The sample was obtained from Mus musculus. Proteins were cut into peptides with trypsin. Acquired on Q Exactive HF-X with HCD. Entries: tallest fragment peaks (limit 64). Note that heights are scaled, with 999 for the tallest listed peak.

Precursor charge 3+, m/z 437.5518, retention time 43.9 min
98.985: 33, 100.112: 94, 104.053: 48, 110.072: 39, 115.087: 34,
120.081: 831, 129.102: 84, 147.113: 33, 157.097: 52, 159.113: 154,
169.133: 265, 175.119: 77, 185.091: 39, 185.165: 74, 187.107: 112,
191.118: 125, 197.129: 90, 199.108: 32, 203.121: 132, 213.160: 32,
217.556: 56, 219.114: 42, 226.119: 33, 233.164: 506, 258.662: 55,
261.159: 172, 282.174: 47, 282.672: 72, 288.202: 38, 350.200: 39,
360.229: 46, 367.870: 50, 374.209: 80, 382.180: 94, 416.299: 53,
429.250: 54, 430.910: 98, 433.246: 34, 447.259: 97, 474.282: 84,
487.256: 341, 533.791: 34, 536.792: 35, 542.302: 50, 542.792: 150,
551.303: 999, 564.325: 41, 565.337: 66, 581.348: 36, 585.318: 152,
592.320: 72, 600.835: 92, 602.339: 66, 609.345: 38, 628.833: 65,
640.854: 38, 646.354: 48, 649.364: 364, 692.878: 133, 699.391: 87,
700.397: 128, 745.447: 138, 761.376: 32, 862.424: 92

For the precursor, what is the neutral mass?
Evaluating 3 × (m/z − 1.00728) gives 1309.634 Da.

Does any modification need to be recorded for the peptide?
None.

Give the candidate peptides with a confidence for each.
AFMVTDDDIRK - 99%

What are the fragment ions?
104.053 imm M, 120.081 imm F, 129.102 y(1)-18, 147.113 y(1), 191.118 a(2), 219.114 b(2), 416.299 y(3), 646.354 y(5), 761.376 y(6), 862.424 y(7)